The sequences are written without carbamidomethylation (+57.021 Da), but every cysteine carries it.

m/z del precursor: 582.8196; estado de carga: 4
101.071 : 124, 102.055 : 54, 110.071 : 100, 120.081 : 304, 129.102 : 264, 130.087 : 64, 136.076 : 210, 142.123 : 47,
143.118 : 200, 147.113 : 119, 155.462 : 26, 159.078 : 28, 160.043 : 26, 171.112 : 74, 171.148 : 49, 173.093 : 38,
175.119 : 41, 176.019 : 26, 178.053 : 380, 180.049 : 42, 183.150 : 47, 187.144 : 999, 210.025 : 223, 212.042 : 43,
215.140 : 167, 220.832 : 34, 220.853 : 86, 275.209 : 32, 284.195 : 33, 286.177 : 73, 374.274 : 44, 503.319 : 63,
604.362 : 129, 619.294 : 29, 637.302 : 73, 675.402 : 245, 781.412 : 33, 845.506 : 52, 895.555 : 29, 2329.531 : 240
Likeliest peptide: TIAVLHDKQQYGEGIATEVKK
ID confidence: 0.90
Modifications: none
Precursor mass error: +0.3 ppm
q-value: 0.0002
Observed mass: 2327.249 Da
Order taken from the database: T1-I2, V4-E13, G14-I15
Fragment matches:
147.113 y1
275.209 y2
374.274 y3
503.319 y4
604.362 y5
675.402 y6
845.506 y8
215.140 b2
286.177 b3
129.102 y1-H2O
130.087 y1-NH3
781.412 y14-NH3++
187.144 a2
143.118 internal-AV-CO
171.112 internal-AV
173.093 internal-AT
284.195 internal-IAV
101.071 immonium Q
102.055 immonium E
110.071 immonium H
136.076 immonium Y

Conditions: Cleavage enzyme: trypsin. The experiment used Orbitrap Fusion as its mass spectrometer. Charge deconvolution was applied to those fragments whose charge was readable.